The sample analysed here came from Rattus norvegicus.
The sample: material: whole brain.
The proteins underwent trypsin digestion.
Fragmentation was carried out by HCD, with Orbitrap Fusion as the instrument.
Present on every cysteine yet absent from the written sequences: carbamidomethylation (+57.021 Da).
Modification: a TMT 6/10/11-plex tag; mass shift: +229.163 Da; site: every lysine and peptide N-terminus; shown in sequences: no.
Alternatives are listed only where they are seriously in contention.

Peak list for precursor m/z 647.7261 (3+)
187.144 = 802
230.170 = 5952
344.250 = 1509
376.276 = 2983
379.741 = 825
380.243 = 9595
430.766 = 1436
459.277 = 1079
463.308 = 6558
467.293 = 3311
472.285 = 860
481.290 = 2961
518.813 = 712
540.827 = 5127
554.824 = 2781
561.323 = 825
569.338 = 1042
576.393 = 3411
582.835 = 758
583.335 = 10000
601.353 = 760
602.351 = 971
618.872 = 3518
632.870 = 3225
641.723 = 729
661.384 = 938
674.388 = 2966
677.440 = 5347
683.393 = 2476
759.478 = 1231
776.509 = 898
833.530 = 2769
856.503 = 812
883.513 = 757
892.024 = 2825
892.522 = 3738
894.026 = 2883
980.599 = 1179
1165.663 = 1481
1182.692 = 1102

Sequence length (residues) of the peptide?
12 residues.

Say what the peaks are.
376.276 [y(1)+ +K]; 463.308 [y(2)+ +S]; 576.393 [y(3)+ +L]; 677.440 [y(4)+ +T]; 776.509 [y(5)+ +V]; 833.530 [y(6)+ +G]; 980.599 [y(7)+ +F]; 1182.692 [y(9)+ +TT]; 759.478 [b(3)+ +GKD]; 380.243 [b(3)++]; 430.766 [b(4)++ +T]; 481.290 [b(5)++ +T]; 554.824 [b(6)++ +F]; 1165.663 [b(7)+ +G]; 583.335 [b(7)++]; 632.870 [b(8)++ +V]; 683.393 [b(9)++ +T]; 472.285 [b(5)-H2O++]; 674.388 [b(9)-H2O++]; 641.723 [prec-H2O+++]; 230.170 [whole tag]

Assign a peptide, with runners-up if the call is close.
GKDTTFGVTLSK
Est. probability: 99%

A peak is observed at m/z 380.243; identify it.
The peak at m/z 380.243 is the ion b(3)++, which here means the first 3 residues (GKD), charge 2+.

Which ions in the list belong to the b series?
b3, b4, b5, b6, b7, b8 and b9.